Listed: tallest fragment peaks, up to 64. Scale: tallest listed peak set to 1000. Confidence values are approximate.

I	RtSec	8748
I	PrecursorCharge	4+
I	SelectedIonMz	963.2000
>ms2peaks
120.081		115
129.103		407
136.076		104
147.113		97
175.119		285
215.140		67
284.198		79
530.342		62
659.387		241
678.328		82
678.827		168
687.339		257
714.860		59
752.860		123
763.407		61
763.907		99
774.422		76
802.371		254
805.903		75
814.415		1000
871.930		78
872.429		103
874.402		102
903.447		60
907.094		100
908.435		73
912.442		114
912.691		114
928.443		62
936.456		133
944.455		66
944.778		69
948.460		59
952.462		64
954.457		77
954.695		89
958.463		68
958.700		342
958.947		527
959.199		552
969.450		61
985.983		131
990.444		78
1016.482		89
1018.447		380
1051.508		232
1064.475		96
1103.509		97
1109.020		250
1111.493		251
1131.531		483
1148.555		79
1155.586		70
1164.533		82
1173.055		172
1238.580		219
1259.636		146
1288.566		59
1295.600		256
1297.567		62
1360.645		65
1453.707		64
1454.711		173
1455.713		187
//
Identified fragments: y1 175.119 | y4 530.342 | y5 659.387 | y6 774.422 | y7 903.447 | y12++ 814.415 | y13++ 871.930 | y14++ 936.456 | y15++ 985.983 | y16++ 1051.508 | y17++ 1109.020 | y18++ 1173.055 | y19++ 1238.580 | y20++ 1295.600 | y22+++ 944.455 | y24+++ 1016.482 | y29++++ 912.442 | b6 687.339 | b7 802.371 | b9 1018.447 | b10 1131.531 | b11 1259.636 | b13++ 752.860 | b15++ 874.402 | b19++ 1111.493 | b23+++ 928.443 | y12-NH3++ 805.903 | y18-NH3++ 1164.533 | b12-H2O++ 678.328 | b12-NH3++ 678.827 | parent-H2O++++ 958.463 | parent-NH3++++ 958.700 | imm Y 136.076 | y13++ M+1 872.429 | y29++++ M+1 912.691 | parent-NH3++++ M+1 958.947 | parent-NH3++++ M+2 959.199
What it could be:
  SDQSRLDSELKNMQDMVEDYRNKYEDEINKR with an M+1 precursor	90%
Chemical formula: C158H254N48O60S2
Share of listed intensity explained: 75%
Cleavages seen: 20 of 30

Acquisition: Sample species: Homo sapiens. Sample conditions: run type: fraction series; strain: HEK293; material: cells; dose: 250 µg peptide; fraction: 03. Proteolysis: trypsin. Frag. method: HCD.